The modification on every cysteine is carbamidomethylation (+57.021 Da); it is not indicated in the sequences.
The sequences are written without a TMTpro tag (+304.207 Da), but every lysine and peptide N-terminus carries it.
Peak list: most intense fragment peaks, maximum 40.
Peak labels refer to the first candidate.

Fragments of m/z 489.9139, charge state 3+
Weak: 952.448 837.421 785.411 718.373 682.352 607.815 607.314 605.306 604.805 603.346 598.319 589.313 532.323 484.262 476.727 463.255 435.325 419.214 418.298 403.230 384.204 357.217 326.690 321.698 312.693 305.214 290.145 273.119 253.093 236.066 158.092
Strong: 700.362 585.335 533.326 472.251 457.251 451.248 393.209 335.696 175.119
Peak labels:
y1-NH3	158.092
y1	175.119
int(DH)	253.093
y2-NH3	273.119
y2	290.145
intact tag	305.214
b3-H2O^2+	326.690
b3^2+	335.696
b4-H2O^2+	384.204
b4^2+	393.209
y3	403.230
b1	418.298
y7-H3PO4^2+	419.214
precursor-H3PO4^3+	457.251
y4-H3PO4	472.251
y8-H3PO4^2+	476.727
b6-H3PO4^2+	484.262
b2	533.326
y5-H3PO4	585.335
b8-H3PO4^2+	598.319
y6-H3PO4	700.362
b4	785.411
y7-H3PO4	837.421
y8-H3PO4	952.448
Peptide: LDHDLS[Phospho]LDR, probability 0.90
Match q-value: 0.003; Protein: DmX-like protein 2 (DMXL2, Q8TDJ6); Protein positions: 446-454; Taxon: Homo sapiens

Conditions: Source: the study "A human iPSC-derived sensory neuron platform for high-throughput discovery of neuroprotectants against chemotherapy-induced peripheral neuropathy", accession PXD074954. The sample was taken from Homo sapiens. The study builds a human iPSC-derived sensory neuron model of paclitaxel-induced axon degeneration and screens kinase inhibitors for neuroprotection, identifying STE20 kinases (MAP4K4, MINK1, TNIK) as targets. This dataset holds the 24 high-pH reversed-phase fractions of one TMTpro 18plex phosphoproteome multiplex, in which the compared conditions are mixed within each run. Sample conditions: run type: fraction series; extract: Fe-NTA phosphopeptide enrichment; fraction: 9. Protein digestion was performed with trypsin. These are HCD spectra acquired on Orbitrap Ascend.